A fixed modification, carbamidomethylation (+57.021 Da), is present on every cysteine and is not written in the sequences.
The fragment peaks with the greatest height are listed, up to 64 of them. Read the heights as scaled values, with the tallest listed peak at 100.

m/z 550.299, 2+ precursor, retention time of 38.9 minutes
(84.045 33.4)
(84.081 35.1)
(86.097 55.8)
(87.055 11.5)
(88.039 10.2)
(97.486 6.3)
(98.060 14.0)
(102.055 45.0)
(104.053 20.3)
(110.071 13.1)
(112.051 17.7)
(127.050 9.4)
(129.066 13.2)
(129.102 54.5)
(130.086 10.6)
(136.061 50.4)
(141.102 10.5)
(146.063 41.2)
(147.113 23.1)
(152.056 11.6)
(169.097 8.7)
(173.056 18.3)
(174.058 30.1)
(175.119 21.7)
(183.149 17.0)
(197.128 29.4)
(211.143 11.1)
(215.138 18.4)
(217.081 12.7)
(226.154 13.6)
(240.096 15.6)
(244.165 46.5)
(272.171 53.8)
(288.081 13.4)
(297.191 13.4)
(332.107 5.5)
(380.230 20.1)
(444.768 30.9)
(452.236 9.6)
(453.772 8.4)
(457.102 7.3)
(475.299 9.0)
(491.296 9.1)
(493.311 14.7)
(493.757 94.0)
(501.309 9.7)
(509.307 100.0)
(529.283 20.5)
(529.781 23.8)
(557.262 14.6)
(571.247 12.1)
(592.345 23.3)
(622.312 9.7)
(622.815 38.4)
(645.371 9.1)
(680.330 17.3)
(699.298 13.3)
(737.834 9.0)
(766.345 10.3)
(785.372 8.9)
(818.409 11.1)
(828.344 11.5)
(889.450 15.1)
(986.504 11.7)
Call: IPAKT[Phospho]PPAPK
Certainty: 0.99
Other contenders: none
Modified residues: phosphorylation on T5 | Formula: C48H83N12O15P | Theoretical neutral mass: 1098.5838 Da | Share of listed intensity explained: 43% | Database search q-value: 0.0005 | Stretches of unproven order: K4-T5, P6-A8
Fragment ions:
(84.045 33.4) (unassigned)
(84.081 35.1) (Imm-K-NH3)
(86.097 55.8) (Imm-L/I)
(87.055 11.5) (unassigned)
(88.039 10.2) (unassigned)
(97.486 6.3) (unassigned)
(98.060 14.0) (unassigned)
(102.055 45.0) (unassigned)
(104.053 20.3) (unassigned)
(110.071 13.1) (unassigned)
(112.051 17.7) (unassigned)
(127.050 9.4) (unassigned)
(129.066 13.2) (unassigned)
(129.102 54.5) (y1-H2O)
(130.086 10.6) (y1-NH3)
(136.061 50.4) (unassigned)
(141.102 10.5) (unassigned)
(146.063 41.2) (unassigned)
(147.113 23.1) (y1)
(152.056 11.6) (unassigned)
(169.097 8.7) (unassigned)
(173.056 18.3) (unassigned)
(174.058 30.1) (unassigned)
(175.119 21.7) (unassigned)
(183.149 17.0) (a2)
(197.128 29.4) (unassigned)
(211.143 11.1) (b2)
(215.138 18.4) (unassigned)
(217.081 12.7) (unassigned)
(226.154 13.6) (y2-H2O)
(240.096 15.6) (unassigned)
(244.165 46.5) (y2)
(272.171 53.8) (unassigned)
(288.081 13.4) (unassigned)
(297.191 13.4) (y3-H2O)
(332.107 5.5) (unassigned)
(380.230 20.1) (unassigned)
(444.768 30.9) (y9-H3PO4²⁺)
(452.236 9.6) (unassigned)
(453.772 8.4) (unassigned)
(457.102 7.3) (unassigned)
(475.299 9.0) (unassigned)
(491.296 9.1) (unassigned)
(493.311 14.7) (b5-H3PO4)
(493.757 94.0) (y9²⁺)
(501.309 9.7) (precursor-H3PO4²⁺)
(509.307 100.0) (y5)
(529.283 20.5) (unassigned)
(529.781 23.8) (unassigned)
(557.262 14.6) (unassigned)
(571.247 12.1) (unassigned)
(592.345 23.3) (y6-H3PO4)
(622.312 9.7) (unassigned)
(622.815 38.4) (unassigned)
(645.371 9.1) (unassigned)
(680.330 17.3) (unassigned)
(699.298 13.3) (unassigned)
(737.834 9.0) (unassigned)
(766.345 10.3) (unassigned)
(785.372 8.9) (unassigned)
(818.409 11.1) (y7)
(828.344 11.5) (unassigned)
(889.450 15.1) (y8)
(986.504 11.7) (y9)

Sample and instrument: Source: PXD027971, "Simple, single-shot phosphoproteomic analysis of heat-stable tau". The study covers Macaca mulatta and Rattus norvegicus. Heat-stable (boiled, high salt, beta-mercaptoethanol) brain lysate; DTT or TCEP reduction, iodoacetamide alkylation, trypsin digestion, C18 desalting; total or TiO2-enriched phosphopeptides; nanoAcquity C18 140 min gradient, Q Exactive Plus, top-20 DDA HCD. Recorded for this sample: material: dorsolateral prefrontal cortex; time: 15.5 years of age; age group: young; extract: heat-stable fraction, TiO2 phosphopeptide enrichment. Cleavage enzyme: trypsin.